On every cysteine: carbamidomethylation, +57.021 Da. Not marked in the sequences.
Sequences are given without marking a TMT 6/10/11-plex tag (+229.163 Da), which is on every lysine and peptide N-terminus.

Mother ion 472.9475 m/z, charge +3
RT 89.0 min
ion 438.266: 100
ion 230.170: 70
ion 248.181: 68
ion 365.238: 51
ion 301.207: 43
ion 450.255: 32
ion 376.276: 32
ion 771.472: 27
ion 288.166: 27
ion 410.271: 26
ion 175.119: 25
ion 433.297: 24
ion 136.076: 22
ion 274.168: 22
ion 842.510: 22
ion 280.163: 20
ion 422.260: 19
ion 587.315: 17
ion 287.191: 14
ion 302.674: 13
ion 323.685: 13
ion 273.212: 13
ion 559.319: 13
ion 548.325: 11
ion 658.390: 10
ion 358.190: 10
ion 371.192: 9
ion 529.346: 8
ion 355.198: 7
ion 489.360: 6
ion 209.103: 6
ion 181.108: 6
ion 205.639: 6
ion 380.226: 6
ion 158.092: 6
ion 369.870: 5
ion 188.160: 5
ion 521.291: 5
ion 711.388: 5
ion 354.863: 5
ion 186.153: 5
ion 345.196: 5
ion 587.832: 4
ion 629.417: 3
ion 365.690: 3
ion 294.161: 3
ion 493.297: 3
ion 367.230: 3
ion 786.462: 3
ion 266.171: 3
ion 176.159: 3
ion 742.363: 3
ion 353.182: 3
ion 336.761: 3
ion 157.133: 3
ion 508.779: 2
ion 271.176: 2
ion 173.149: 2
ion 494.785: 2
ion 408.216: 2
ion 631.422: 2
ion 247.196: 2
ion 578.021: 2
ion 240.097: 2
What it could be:
1. AHHALEQLIR (confidence 99%)
Modifications: only the fixed ones; Elemental formula: C60[13C]4H106N19[15N]O16; Monoisotopic mass: 1415.8200 Da; Mass error: +0.5 ppm; Share of listed intensity explained: 46%; Bonds covered: 8 of 9; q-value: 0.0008; Source protein: Rho guanine nucleotide exchange factor 5 (ARHGEF5, Q12774); Position in protein: 1344-1353; Protein's organism: Homo sapiens; Precursor neutral mass: 1415.821 Da
Peak annotations: 158.092 y1-NH3, 175.119 y1, 230.170 intact tag, 271.176 y2-NH3, 273.212 a1, 288.166 b3 2+, 301.207 b1, 323.685 b4 2+, 353.182 LEQ-H2O internal, 371.192 LEQ internal, 380.226 b5 2+, 410.271 a2, 438.266 b2, 508.779 b7 2+, 529.346 y4, 658.390 y5, 771.472 y6, 842.510 y7

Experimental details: Organism of origin: Homo sapiens. Sample conditions: material: lung tissue; clinical group: never-smoker lung adenocarcinoma without EGFR or ALK alteration; extract: tryptic peptides, high-pH reversed-phase fraction, global proteome; fraction: 5. The enzyme used for digestion was trypsin. Fragmentation was carried out by HCD, with Q Exactive as the instrument.